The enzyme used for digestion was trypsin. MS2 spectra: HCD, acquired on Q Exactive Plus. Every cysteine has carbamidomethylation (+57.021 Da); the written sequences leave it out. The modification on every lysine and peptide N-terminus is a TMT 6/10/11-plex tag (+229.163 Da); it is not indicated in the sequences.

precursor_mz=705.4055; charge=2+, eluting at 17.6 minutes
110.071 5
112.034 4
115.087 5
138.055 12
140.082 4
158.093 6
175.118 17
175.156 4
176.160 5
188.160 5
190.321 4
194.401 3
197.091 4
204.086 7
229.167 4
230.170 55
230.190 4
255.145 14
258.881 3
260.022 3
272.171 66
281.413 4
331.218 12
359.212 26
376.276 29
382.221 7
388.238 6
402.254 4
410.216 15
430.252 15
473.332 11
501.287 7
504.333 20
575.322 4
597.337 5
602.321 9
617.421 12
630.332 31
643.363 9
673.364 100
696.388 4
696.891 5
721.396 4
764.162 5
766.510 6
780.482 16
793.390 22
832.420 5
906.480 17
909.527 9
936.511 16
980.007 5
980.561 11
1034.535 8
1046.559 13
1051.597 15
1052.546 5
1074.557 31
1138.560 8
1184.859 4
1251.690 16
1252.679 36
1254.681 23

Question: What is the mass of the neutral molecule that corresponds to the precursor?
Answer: 1408.796 Da, where the mass equals 2 times (m/z − 1.00728).

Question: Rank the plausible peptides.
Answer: EAAEYIQK
Conf.: 0.99
Alternative assignments: nothing close

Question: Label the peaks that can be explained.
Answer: tag ion 230.17 | b4 630.33 | y1 376.28 | b1 359.21 | b5 793.39 | y2 504.33 | b6 906.48 | y4 780.48 | y7 1051.60 | b2 430.25 | a1 331.22 | y3 617.42 | y6 980.56 | y5 909.53 | b7 1034.54 | b3 501.29 | precursor-NH3++ 696.89 | a2 402.25

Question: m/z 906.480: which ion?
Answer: The identity of the m/z 906.480 peak is b6: the first 6 residues (EAAEYI), charge 1+.

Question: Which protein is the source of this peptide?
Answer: Negative regulator of ubiquitin like proteins 1 (NUB1, E1BZ00), residues 354 to 361.